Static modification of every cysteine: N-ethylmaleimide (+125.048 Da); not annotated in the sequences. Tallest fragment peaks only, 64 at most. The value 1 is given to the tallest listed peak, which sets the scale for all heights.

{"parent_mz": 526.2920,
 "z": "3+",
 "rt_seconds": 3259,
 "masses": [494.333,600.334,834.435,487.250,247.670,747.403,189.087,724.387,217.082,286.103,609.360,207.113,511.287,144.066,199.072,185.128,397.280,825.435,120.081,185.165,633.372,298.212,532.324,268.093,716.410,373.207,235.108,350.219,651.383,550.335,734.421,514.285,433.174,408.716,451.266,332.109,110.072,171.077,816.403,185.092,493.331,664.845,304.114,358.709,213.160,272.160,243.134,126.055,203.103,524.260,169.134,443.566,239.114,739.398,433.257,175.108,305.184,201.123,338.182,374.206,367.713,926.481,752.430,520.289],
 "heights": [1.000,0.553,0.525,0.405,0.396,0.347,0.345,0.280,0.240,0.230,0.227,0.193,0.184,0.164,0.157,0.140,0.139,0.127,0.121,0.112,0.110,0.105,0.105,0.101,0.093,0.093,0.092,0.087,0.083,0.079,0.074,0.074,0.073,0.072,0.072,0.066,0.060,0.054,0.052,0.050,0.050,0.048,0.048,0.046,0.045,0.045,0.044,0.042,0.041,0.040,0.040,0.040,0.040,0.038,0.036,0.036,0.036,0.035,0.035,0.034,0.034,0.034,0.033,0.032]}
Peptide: IVHTVTTTDDPVIR[+10.0083]
Chance of being right: 0.99
Formula: C62[13C]6H115N15[15N]4O23
Calculated mass: 1575.8496 Da
Precursor mass error: +2.9 ppm
Matched intensity: 53%
Cleavages seen: 12 of 13
From protein: Eukaryotic translation initiation factor 3 subunit D-1 (eIF3d1, Q9VCK0)
Residues: 229-242
Organism: Drosophila melanogaster
Precursor neutral mass: 1575.854 Da
Identified fragments:
H immonium	110.072
int TT-CO	175.108
int TT-H2O	185.092
y1	185.128
a2	185.165
int TD-CO	189.087
int TD-H2O	199.072
int TV	201.123
int TT	203.103
b2	213.160
int TD	217.082
int HT	239.114
y4++	247.670
y2	298.212
y5++	305.184
int TDD	332.109
int VHT	338.182
b3	350.219
b7-H2O++	367.713
y3	397.280
b4-H2O	433.257
b4	451.266
y4	494.333
prec-H2O+++	520.289
b5-H2O	532.324
b5	550.335
y5	609.360
b6-H2O	633.372
b6	651.383
y6	724.387
b7-H2O	734.421
b7	752.430
y7	825.435
y8	926.481

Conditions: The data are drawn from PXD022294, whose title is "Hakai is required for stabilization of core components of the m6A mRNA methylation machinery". Source organism: Drosophila melanogaster. Experimental condition: strain: S2R+; material: cells; silac mix: Hakai knockdown (heavy) vs lacZ control knockdown (light), forward. enzyme=trypsin. Recorded with HCD fragmentation (instrument: Q Exactive Plus).